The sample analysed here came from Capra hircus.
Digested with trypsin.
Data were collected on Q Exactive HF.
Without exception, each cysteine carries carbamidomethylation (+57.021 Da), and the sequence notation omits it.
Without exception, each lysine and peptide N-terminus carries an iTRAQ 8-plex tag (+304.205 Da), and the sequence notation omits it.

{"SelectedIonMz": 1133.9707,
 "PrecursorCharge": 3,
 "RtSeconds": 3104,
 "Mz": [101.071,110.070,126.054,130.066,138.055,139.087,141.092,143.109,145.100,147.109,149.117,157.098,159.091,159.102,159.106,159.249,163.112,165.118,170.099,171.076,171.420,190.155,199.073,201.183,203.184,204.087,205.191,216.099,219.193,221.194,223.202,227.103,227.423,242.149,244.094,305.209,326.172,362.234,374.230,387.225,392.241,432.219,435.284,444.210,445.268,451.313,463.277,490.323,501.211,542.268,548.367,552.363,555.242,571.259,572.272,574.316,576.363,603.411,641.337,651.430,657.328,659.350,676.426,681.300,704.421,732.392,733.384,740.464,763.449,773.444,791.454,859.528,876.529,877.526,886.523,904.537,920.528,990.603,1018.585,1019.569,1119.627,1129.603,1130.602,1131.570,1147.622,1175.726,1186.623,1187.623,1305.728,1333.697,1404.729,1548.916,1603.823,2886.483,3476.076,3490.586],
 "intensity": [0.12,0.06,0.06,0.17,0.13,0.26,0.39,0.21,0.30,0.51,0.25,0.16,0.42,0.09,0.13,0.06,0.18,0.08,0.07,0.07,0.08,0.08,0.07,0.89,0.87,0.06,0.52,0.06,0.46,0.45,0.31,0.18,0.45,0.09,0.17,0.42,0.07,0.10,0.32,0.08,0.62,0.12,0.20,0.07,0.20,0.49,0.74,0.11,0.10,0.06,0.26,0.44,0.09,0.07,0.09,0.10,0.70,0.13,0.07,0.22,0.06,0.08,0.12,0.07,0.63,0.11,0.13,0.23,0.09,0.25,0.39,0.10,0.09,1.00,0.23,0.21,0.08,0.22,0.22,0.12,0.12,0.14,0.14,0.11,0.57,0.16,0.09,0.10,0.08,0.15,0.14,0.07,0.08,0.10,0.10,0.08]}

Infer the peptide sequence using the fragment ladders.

Neutral precursor mass: 3398.890 Da, from m/z 1133.9707 at charge 3+.

In the y series, reading runs from the C-terminus and begins at water plus a proton (19.018):
y1 451.313: +432.295 = K(+304.21)
y2 552.363: +101.050 = T
y3 651.430: +99.067 = V
y5 877.526: +226.096 = a mass that would fit E + P
y6 990.603: +113.077 = L/I
How far from the last y ion to MH+? 2409.29 = a gap, left open

b ladder from the N-terminus, baseline proton = 1.007:
b1 392.241: +391.234 = S with the terminal +304.21
b2 463.277: +71.036 = A
b3 576.363: +113.086 = L/I
b4 704.421: +128.058 = Q
b5 791.454: +87.033 = S
b6 904.537: +113.083 = L/I
b7 1018.585: +114.048 = N
b8 1147.622: +129.037 = E
b9 1333.697: +186.075 = W
b10 1404.729: +71.032 = A
b12 1603.823: +199.094 = a mass that would fit A + Q

From b 1603.823, y 990.603 and the neutral mass: 806.48 = a gap, left open

Sequence with mass gaps: SALQSLNEWA[199.094 Da][806.48 Da]L[226.096 Da]VTK. I and L are not distinguished.

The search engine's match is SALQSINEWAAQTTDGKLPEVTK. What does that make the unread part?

199.094 = AQ (calculated 199.096)
806.48 = TTDGK(itraq8) (calculated 806.444)
226.096 = PE (calculated 226.095)
Its calculated mass is 3398.881 Da, and the precursor gives 3398.890.

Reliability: confident, 99%
Marked peaks: 101.071 = Q immonium, 159.091 = W immonium, 216.099 = internal QS, 227.103 = internal PE, 242.149 = internal LQ, 305.209 = cleaved tag, 326.172 = internal PEV, 392.241 = b(1), 435.284 = a(2), 445.268 = b(2)-18, 451.313 = y(1), 463.277 = b(2), 490.323 = internal GK, 548.367 = a(3), 552.363 = y(2), 576.363 = b(3), 603.411 = internal GKL, 651.430 = y(3), 676.426 = a(4), 704.421 = b(4), 740.464 = y(8)^2+, 763.449 = y(4)-17, 773.444 = b(5)-18, 791.454 = b(5), 859.528 = y(5)-18, 877.526 = y(5), 886.523 = b(6)-18, 904.537 = b(6), 990.603 = y(6), 1018.585 = b(7), 1119.627 = a(8), 1129.603 = b(8)-18, 1130.602 = b(8)-17, 1147.622 = b(8), 1333.697 = b(9), 1404.729 = b(10), 1603.823 = b(12)